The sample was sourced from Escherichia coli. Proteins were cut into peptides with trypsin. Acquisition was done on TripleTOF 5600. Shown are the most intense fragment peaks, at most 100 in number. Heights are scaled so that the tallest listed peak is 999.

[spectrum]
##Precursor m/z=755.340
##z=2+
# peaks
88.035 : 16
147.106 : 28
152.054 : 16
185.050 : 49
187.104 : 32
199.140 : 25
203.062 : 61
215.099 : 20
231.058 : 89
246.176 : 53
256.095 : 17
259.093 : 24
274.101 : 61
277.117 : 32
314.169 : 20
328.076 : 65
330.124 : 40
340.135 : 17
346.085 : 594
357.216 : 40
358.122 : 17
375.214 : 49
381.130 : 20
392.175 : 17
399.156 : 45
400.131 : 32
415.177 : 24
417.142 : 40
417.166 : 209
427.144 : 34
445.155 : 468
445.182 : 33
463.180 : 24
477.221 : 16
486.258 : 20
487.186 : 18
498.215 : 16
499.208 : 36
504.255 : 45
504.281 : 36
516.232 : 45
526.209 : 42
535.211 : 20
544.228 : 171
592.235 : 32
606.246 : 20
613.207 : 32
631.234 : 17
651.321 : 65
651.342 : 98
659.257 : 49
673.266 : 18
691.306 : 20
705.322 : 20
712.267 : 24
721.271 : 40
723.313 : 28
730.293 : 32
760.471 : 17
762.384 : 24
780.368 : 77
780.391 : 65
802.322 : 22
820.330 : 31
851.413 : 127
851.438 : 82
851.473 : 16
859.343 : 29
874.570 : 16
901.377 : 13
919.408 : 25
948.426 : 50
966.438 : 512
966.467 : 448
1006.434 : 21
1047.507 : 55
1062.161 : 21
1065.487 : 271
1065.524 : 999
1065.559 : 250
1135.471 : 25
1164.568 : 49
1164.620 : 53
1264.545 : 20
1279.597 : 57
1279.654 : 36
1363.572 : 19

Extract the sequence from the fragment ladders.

Precursor m/z 755.340 at 2+ works out to 1508.665 Da neutral mass.

From the C-terminus, the y series, with water plus one proton (19.018) as its origin:
y(n) 651.342: +632.324 = a gap, not read here
y(n) 780.368: +129.026 = E
y(n) 851.413: +71.045 = A
y(n) 966.438: +115.025 = D
y(n) 1065.524: +99.086 = V
Step from the final y ion to the whole peptide (MH+): 444.15 = a gap, not read here

With a proton (1.007) as the starting point, the b ladder from the N-terminus reads:
b2 231.058: +230.051 = possibly D + D
b3 346.085: +115.027 = D
b4 445.155: +99.070 = V
b5 544.228: +99.073 = V
b6 659.257: +115.029 = D
b7 730.293: +71.036 = A
b8 859.343: +129.050 = E
b(n) 1363.572: +504.229 = a gap, not read here
Beyond the last b ion, up to the whole peptide (MH+, less water): 128.09 = K

Together the steps give [gap 230.051]DVVDAE[gap 504.229]K, with each open stretch written as its mass.

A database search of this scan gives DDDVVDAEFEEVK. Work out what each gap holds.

230.051 Da is DD, whose residues add up to 230.054.
504.229 Da is FEEV, whose residues add up to 504.222.
Calculated mass 1508.652 Da; observed 1508.665 Da.

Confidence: almost certain, 99%
Assigned peaks: {"651.342": "y5+", "780.368": "y6+", "851.413": "y7+", "966.438": "y8+", "1065.524": "y9+", "1164.568": "y10+", "1279.597": "y11+", "231.058": "b2+", "346.085": "b3+", "445.155": "b4+", "544.228": "b5+", "659.257": "b6+", "730.293": "b7+", "859.343": "b8+", "1363.572": "b12+", "357.216": "y3-H2O+", "486.258": "y4-H2O+", "948.426": "y8-H2O+", "1047.507": "y9-H2O+", "328.076": "b3-H2O+", "427.144": "b4-H2O+", "526.209": "b5-H2O+", "712.267": "b7-H2O+", "203.062": "a2+", "516.232": "a5+", "259.093": "EE internal", "277.117": "EF internal", "314.169": "DVV internal", "463.180": "DAEF internal"}